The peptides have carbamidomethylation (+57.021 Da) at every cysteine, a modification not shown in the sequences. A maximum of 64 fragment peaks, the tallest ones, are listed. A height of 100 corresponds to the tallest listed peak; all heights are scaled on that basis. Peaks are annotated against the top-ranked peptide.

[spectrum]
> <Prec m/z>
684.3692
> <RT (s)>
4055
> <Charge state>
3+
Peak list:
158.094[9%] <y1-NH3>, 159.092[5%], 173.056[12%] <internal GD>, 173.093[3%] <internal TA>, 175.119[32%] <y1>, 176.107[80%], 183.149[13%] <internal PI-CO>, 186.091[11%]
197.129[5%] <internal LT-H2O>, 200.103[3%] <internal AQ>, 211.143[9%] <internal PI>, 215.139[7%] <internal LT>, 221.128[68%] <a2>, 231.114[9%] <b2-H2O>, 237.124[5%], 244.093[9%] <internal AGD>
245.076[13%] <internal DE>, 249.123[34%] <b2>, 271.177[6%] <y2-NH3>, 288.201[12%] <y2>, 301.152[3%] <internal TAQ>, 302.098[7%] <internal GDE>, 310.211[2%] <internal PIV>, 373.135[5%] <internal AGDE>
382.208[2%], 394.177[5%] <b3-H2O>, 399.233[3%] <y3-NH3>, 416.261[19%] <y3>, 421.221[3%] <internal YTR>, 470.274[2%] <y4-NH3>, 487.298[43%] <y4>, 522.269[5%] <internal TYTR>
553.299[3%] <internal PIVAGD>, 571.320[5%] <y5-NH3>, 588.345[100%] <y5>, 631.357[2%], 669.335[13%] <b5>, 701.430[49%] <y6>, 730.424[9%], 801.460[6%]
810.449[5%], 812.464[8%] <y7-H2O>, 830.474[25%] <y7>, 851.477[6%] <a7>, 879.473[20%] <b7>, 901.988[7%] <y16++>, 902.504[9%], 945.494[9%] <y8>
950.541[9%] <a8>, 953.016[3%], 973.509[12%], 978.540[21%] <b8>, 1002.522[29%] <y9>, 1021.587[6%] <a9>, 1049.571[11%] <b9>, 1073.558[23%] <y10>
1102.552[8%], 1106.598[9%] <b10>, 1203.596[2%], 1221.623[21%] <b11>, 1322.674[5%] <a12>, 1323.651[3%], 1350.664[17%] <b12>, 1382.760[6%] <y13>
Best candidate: FTYTRPIVAGDELTAQLR 0.99
PTMs: none
Calculated mass: 2050.0847 Da
Precursor mass error: +0.5 ppm
Cleavages seen: 13 of 17
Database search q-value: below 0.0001
Protein match: UPF0336 protein PWF71_13570 (PWF71_13570, A0AAJ5SML1)

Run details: Species of origin: Microbacterium sp. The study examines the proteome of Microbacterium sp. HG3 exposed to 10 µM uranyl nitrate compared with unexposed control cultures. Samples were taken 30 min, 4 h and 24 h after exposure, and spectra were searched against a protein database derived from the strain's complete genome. Conditions of this sample: strain: HG3. The protease here was trypsin. Instrument used: Q Exactive HF.